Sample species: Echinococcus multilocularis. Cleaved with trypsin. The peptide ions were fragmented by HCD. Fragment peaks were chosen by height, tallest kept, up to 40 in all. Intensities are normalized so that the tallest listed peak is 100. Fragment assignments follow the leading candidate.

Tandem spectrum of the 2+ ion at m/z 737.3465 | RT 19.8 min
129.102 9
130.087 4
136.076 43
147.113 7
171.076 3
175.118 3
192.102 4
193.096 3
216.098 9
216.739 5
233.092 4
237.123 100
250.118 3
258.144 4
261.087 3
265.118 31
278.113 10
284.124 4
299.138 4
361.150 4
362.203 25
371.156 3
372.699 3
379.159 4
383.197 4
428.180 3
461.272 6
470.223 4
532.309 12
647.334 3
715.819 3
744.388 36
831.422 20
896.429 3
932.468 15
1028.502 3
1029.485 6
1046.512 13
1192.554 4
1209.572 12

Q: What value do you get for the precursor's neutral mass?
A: 1472.678 Da, found by subtracting 1.00728 from the m/z and multiplying the difference by 2.

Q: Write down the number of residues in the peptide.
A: 13 amino acid residues.

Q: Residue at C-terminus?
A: Lysine, written K.

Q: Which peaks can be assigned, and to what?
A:
m/z 129.10: y1-H2O
m/z 130.09: y1-NH3
m/z 136.08: imm. Y
m/z 147.11: y1
m/z 216.10: int. NT
m/z 237.12: a2
m/z 250.12: int. YN-CO
m/z 258.14: y2-NH3
m/z 265.12: b2
m/z 278.11: int. YN
m/z 284.12: int. PDA
m/z 361.15: int. YNT-H2O
m/z 362.20: y3
m/z 371.16: int. SPDA
m/z 372.70: y7^2
m/z 379.16: int. YNT
m/z 428.18: b3
m/z 461.27: y4
m/z 470.22: int. PDAVS
m/z 532.31: y5
m/z 647.33: y6
m/z 744.39: y7
m/z 831.42: y8
m/z 932.47: y9
m/z 1028.50: y10-H2O
m/z 1029.49: y10-NH3
m/z 1046.51: y10
m/z 1192.55: y11-NH3
m/z 1209.57: y11

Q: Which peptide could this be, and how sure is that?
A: TYYNTSPDAVSQK (99%)

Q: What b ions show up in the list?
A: b2 and b3.

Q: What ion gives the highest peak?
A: At m/z 237.123: a2, corresponding to the first 2 residues (TY), charge 1+, minus CO.

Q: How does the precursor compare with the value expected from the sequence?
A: The m/z should be 737.3464 in theory, so the error is +0.1 ppm.